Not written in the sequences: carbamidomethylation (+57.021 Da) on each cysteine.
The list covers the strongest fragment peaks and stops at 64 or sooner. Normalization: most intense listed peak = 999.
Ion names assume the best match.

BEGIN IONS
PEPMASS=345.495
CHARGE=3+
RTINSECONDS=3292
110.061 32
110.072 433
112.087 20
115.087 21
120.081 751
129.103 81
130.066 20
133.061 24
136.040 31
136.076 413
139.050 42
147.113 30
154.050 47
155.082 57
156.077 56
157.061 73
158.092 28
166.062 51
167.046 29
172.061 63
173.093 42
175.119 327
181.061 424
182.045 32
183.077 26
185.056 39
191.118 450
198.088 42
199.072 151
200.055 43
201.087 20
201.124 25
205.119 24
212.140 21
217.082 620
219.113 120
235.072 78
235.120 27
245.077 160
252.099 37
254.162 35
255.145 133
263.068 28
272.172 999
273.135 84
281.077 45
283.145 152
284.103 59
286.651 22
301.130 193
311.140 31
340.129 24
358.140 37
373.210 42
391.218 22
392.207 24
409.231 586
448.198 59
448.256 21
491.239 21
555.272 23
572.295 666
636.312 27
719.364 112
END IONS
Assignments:
- 175.119: y1 +R
- 272.172: y2 +P
- 409.231: y3 +H
- 205.119: y3^2
- 572.295: y4 +Y
- 286.651: y4^2
- 719.364: y5 +F
- 245.077: b2 +DE
- 158.092: y1-NH3
- 254.162: y2-H2O
- 255.145: y2-NH3
- 391.218: y3-H2O
- 392.207: y3-NH3
- 555.272: y4-NH3
- 217.082: a2
- 173.093: int(EA-CO)
- 183.077: int(EA-H2O)
- 191.118: int(AF-CO)
- 201.087: int(EA)
- 219.113: int(AF)
- 235.120: int(HP)
- 273.135: int(YH-CO)
- 283.145: int(FY-CO)
- 301.130: int(YH)
- 311.140: int(FY)
- 448.198: int(FYH)
- 110.072: imm(H)
- 112.087: imm(R-NH3)
- 120.081: imm(F)
- 136.076: imm(Y)
Assignment: DEAFYHPR
Match confidence: near certain, 99%
Molecular formula: C47H63N13O14; Calculated monoisotopic mass: 1033.4617 Da; Explained intensity: 78%; Backbone bonds with an ion: 6 of 7; Protein's organism: Homo sapiens; Measured neutral mass: 1033.463 Da; Order taken from the database: D1-E2

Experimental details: The sample analysed here came from Homo sapiens. Sample details: strain: HEK293T; material: cells; method: Q Exactive, data-dependent MS/MS. Proteins were digested with trypsin. Tandem mass spectra were obtained by HCD.